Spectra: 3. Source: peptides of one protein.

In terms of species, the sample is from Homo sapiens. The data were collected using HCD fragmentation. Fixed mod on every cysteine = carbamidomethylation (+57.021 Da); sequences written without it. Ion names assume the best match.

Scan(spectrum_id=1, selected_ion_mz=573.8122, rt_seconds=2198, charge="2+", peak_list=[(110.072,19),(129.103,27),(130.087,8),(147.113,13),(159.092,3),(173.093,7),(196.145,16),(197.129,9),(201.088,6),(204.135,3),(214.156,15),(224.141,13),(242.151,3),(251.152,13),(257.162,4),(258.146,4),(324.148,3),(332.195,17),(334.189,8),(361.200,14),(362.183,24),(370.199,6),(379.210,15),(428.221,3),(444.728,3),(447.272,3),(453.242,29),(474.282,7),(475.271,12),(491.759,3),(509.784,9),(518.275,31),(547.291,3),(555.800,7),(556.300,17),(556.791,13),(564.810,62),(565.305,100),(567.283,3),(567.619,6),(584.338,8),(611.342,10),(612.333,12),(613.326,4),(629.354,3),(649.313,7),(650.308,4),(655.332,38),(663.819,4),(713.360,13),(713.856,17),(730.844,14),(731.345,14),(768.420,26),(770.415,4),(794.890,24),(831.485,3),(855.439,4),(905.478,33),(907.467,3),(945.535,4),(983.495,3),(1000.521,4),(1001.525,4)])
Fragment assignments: y1 = 147.113; y3 = 332.195; y4 = 518.275; y5 = 655.332; y6 = 768.420; y7 = 905.478; y7++ = 453.242; y8++ = 509.784; b2 = 242.151; b3 = 379.210; b5 = 629.354; b8 = 1000.521; y1-H2O = 129.103; y1-NH3 = 130.087; y2-H2O = 257.162; y2-NH3 = 258.146; y7-NH3++ = 444.728; b2-H2O = 224.141; b3-H2O = 361.200; b3-NH3 = 362.183; b4-H2O = 474.282; b4-NH3 = 475.271; b5-H2O = 611.342; b5-NH3 = 612.333; b7-NH3++ = 428.221; b8-NH3 = 983.495; b8-H2O++ = 491.759; a2 = 214.156; precursor-H2O++ = 564.810; precursor-NH3++ = 565.305; internal LH = 251.152; internal HW = 324.148; imm H = 110.072; imm W = 159.092; b8 M+1 = 1001.525
Peptide call: QLHLHWGQK
Estimated confidence: high, 99%
Runners-up: none close

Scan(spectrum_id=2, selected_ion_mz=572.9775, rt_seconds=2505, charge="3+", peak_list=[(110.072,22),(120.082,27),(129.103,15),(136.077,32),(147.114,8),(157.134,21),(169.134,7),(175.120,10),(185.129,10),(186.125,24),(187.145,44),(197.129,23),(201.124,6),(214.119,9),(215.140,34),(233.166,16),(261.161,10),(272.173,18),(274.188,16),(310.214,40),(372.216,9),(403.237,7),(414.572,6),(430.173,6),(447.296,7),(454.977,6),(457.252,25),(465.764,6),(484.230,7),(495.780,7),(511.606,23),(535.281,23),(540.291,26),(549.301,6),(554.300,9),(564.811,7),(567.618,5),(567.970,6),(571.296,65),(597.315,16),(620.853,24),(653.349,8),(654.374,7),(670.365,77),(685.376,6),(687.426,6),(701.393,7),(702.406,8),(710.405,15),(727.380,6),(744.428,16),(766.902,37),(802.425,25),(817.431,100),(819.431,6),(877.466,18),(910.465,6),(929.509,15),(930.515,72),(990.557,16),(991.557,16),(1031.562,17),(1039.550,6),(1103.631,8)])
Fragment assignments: y1 = 175.120; y2 = 274.188; y3 = 403.237; y4 = 540.291; y7 = 877.466; y8 = 990.557; y8++ = 495.780; y9 = 1103.631; y10++ = 620.853; y11++ = 685.376; y11+++ = 457.252; y12++ = 766.902; y12+++ = 511.606; y13++ = 802.425; y13+++ = 535.281; b2 = 185.129; b6 = 727.380; a2 = 157.134; internal YEH = 430.173; imm H = 110.072; imm Y = 136.077; y8 M+1 = 991.557
Peptide call: IAYEHILSHLHEVR
Estimated confidence: high, 99%
Runners-up: none close

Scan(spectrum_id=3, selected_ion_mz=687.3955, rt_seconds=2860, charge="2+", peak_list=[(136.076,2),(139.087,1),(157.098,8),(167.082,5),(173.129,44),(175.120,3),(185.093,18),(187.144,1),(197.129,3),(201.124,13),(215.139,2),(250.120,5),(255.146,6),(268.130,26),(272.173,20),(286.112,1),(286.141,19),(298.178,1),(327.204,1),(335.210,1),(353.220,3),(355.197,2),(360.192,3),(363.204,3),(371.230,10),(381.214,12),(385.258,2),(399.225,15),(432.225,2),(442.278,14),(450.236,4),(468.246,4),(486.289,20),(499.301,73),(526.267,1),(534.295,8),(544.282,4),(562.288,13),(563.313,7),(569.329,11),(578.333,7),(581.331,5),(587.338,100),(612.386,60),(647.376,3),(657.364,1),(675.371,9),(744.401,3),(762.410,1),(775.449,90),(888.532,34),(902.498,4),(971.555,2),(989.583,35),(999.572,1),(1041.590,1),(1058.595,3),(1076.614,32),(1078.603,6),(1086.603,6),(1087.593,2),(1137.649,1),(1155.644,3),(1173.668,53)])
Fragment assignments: y1 = 175.120; y2 = 272.173; y3 = 385.258; y4 = 442.278; y5 = 499.301; y6 = 612.386; y7 = 775.449; y8 = 888.532; y9 = 989.583; y10 = 1076.614; y11 = 1173.668; y11++ = 587.338; b2 = 201.124; b3 = 298.178; b7 = 762.410; y2-NH3 = 255.146; y9-H2O++ = 486.289; y10-H2O = 1058.595; y11-H2O++ = 578.333; b5-H2O = 468.246; b6-H2O = 581.331; b7-H2O = 744.401; a2 = 173.129; internal PS-CO = 157.098; internal PS-H2O = 167.082; internal PS = 185.093; internal TL-CO = 187.144; internal TL-H2O = 197.129; internal TL = 215.139; internal PST-H2O = 268.130; internal PST = 286.141; internal LPST = 399.225; internal PSTLY = 562.288; internal PSTLYL = 675.371; imm Y = 136.076
Peptide call: SLPSTLYLGGLPR
Estimated confidence: high, 99%
Runners-up: none close

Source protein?
Carbonic anhydrase 14 (CA14, Q9ULX7).

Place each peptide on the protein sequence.
SLPSTLYLGGLPR (89-101), QLHLHWGQK (107-115), IAYEHILSHLHEVR (172-185).

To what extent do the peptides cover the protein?
Coverage 11% (36/337 residues).